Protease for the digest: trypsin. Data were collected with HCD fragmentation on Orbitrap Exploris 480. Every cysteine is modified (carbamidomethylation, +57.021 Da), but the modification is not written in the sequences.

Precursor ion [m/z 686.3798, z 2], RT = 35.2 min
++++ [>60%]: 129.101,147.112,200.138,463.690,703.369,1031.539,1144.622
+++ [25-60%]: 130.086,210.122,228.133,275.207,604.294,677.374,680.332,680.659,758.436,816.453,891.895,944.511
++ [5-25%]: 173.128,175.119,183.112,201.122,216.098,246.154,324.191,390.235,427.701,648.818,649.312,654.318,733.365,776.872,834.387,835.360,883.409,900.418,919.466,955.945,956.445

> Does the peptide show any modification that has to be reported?
No, none to report.

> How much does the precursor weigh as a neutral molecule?
1370.745 Da, i.e. (m/z − 1.00728) × 2.

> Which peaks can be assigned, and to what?
175.119 = y1; 246.154 = y2; 604.294 = y5; 703.369 = y6; 816.453 = y7; 944.511 = y8; 1031.539 = y9; 1144.622 = y10; 228.133 = b2; 210.122 = b2-H2O; 324.191 = b3-NH3; 200.138 = a2; 677.374 = precursor-H2O²⁺; 173.128 = int. IS-CO; 183.112 = int. IS-H2O; 201.122 = int. IS; 216.098 = int. SQ

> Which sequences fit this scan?
1. QVISQLVQTEAR (0.99)

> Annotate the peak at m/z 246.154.
The peak at m/z 246.154 belongs to y2, i.e. the last 2 residues (AR), charge 1+.

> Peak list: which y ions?
y1, y2, y5, y6, y7, y8, y9 and y10.

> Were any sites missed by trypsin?
No site was missed.